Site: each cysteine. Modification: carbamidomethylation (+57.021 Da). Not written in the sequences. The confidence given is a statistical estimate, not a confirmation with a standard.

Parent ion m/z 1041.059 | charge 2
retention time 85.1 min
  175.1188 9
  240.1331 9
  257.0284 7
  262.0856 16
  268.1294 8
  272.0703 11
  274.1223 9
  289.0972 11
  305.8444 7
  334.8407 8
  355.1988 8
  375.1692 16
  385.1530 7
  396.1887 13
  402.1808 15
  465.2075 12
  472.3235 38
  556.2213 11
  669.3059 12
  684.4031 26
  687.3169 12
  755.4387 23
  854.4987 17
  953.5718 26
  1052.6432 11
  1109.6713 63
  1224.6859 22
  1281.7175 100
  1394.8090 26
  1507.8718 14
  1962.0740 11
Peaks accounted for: 175.1188: y1, 472.3235: y4, 684.4031: y6, 755.4387: y7, 854.4987: y8, 953.5718: y9, 1052.6432: y10, 1109.6713: y11, 1224.6859: y12, 1281.7175: y13, 1394.8090: y14, 1507.8718: y15, 687.3169: b6, 268.1294: b3-18, 396.1887: b4-18, 556.2213: b5-18, 669.3059: b6-18, 274.1223: CL internal, 289.0972: QC internal, 402.1808: QCL internal
Candidate peptides:
  EGVQCLIGN(+0.98)GVVVAPDALLR	99%
Modified residues: deamidation on N9; Calculated monoisotopic mass: 2080.0987 Da; Bonds covered: 12 of 19

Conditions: For digestion, trypsin was used. Acquired on Q Exactive with HCD.